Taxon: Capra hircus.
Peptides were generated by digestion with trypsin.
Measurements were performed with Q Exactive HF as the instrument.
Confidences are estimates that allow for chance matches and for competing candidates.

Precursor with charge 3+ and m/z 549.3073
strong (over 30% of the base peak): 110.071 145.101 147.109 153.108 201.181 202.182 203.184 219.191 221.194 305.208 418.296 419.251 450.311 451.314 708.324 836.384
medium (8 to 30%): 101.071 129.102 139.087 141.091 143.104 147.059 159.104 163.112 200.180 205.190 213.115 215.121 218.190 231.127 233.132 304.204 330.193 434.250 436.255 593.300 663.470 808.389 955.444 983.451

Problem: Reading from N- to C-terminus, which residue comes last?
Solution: It is lysine (K).

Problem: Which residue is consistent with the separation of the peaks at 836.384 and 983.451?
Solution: A difference of 147.067 is observed; it matches phenylalanine (F), residue mass 147.068.

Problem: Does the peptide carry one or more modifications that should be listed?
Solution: Yes, list an iTRAQ 8-plex tag on the N-terminus, propionamide on C2 and an iTRAQ 8-plex tag on K8.

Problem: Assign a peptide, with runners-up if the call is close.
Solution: [iTRAQ8plex]-NC[Propionamide]DQFLVK[iTRAQ8plex] (confidence 0.90)

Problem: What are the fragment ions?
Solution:
y1: 451.314
b4: 836.384
b1: 419.251
b3: 708.324
b5: 983.451
imm(Q): 101.071
b2: 593.300
y3: 663.470
a4: 808.389